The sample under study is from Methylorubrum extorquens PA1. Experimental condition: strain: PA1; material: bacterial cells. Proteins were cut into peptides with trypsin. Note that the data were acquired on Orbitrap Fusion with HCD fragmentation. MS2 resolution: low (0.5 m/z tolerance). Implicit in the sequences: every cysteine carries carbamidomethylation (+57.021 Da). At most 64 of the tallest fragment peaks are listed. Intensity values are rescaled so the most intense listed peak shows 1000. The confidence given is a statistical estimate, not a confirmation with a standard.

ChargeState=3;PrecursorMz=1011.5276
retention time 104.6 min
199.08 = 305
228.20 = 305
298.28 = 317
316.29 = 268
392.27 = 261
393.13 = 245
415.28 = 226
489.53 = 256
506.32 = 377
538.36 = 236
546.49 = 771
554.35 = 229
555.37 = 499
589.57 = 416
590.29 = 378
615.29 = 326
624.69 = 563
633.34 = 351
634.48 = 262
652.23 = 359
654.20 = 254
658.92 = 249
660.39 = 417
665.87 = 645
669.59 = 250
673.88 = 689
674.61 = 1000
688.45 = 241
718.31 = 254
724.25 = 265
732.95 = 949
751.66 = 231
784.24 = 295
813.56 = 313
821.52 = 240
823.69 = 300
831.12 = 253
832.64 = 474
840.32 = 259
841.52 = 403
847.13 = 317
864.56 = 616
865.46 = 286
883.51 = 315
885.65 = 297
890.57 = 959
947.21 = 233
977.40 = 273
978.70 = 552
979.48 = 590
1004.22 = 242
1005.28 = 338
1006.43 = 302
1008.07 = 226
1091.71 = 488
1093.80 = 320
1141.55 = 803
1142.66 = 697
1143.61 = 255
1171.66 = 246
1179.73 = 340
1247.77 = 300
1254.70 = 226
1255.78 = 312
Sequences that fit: {"HLGEGGSIINISSVVTDVLMPTSAVYSGTK": "90%"}
Modifications: none
Formula: C132H218N34O45S
Theoretical neutral mass: 3031.5536 Da
Error: +2.4 ppm
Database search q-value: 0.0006
Measured neutral mass: 3031.561 Da
Order taken from the database: H1-I9, V14-V18, M20-V25, S27-K30
Fragment annotation: 392.27 = y_4 | 538.36 = y_5-NH3 | 546.49 = b_11^2+ | 555.37 = y_5 | 633.34 = b_13^2+ | 864.56 = b_9 | 865.46 = b_9 M+1 | 978.70 = b_10 | 1091.71 = b_11 | 1141.55 = y_11 | 1142.66 = y_11 M+1 | 1247.77 = b_13-H2O | 1254.70 = y_12